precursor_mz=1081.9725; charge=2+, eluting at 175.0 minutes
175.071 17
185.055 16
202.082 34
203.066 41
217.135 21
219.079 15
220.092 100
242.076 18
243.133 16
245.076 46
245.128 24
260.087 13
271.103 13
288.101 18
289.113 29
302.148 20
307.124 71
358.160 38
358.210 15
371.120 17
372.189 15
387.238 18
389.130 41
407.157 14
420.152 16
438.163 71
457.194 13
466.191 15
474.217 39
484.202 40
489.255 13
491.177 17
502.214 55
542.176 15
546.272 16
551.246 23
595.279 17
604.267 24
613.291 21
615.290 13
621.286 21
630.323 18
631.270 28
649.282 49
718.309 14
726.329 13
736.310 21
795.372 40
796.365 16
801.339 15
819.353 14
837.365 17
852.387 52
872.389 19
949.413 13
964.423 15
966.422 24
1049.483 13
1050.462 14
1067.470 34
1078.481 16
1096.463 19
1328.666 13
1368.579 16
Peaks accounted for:
y2 +SN	220.092
y3 +S	307.124
y4 +M	438.163
y5 +I	551.246
y7 +PF	795.372
y8 +G	852.387
y9 +N	966.422
y10 +T	1067.470
b3 +GSD	260.087
b4 +E	389.130
b5 +L	502.214
b6 +F	649.282
b7 +S	736.310
b8 +T	837.365
b10 +C(cam)V	1096.463
b13 +TNG	1368.579
y2-H2O	202.082
y2-NH3	203.066
y3-H2O	289.113
y4-H2O	420.152
y9-NH3	949.413
y10-H2O	1049.483
y10-NH3	1050.462
b3-H2O	242.076
b4-H2O	371.120
b5-H2O	484.202
b6-H2O	631.270
b7-H2O	718.309
b8-H2O	819.353
a5	474.217
a6	621.286
internal SS	175.071
internal PF-CO	217.135
internal MS	219.079
internal EL	243.133
internal DE	245.076
internal PF	245.128
internal GPF	302.148
internal DEL	358.160
internal PFI	358.210
internal VTNG	372.189
internal PFIM	489.255
Match: GSDELFSTC(cam)VTNGPFIMSSN
Assignment confidence: 0.99
Modified residues: carbamidomethylation on C9; Molecular formula: C91H139N23O34S2; Calculated monoisotopic mass: 2161.9296 Da; Precursor mass error: +0.4 ppm; Cleavages seen: 14 of 19; Protein's organism: Homo sapiens

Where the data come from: The sample originates from Homo sapiens. Nuclear extracts incubated with immobilised DNA baits; on-bead digestion, direct dimethyl labeling (forward/reverse swap) or label-free; nuclear proteomes by FASP with SAX fractionation and UPS2 spike-in; Q Exactive LC-MS/MS. Conditions of this sample: strain: K562; treatment: none (nuclear proteome); extract: nuclear extract, FASP digest; method: label-free, SAX fractionation; fraction: SAX pH 3. Fragmented by HCD.